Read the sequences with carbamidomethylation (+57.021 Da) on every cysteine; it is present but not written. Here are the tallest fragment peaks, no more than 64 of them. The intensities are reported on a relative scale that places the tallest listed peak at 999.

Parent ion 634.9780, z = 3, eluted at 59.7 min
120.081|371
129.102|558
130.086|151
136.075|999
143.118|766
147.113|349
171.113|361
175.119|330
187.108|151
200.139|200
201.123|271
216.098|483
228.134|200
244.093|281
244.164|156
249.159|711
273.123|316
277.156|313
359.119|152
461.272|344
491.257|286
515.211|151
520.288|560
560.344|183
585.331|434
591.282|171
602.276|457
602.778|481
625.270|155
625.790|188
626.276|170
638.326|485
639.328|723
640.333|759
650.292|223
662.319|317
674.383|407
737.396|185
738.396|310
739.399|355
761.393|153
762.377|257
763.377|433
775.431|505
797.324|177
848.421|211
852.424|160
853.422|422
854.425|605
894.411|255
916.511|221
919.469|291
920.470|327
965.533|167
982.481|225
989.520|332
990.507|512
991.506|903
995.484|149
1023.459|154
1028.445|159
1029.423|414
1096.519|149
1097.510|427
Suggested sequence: N[+0.9840]LCHSTTVDVTNVSQVK [55%]
Observed mass: 1901.912 Da
Assigned peaks:
  129.10 y_1-18
  130.09 y_1-17
  147.11 y_1
  201.12 a_2
  461.27 y_4
  515.21 b_9(2+)
  560.34 y_5
  674.38 y_6
  775.43 y_7
  797.32 b_7-18
  989.52 y_9
  1029.42 b_9

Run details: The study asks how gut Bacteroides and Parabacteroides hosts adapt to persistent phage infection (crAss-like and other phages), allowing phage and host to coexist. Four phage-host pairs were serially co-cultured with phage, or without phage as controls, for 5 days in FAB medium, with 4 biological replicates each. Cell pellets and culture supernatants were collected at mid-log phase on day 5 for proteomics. Protein digestion was performed with trypsin. Mass spectrometer Orbitrap Exploris 480, fragmentation HCD.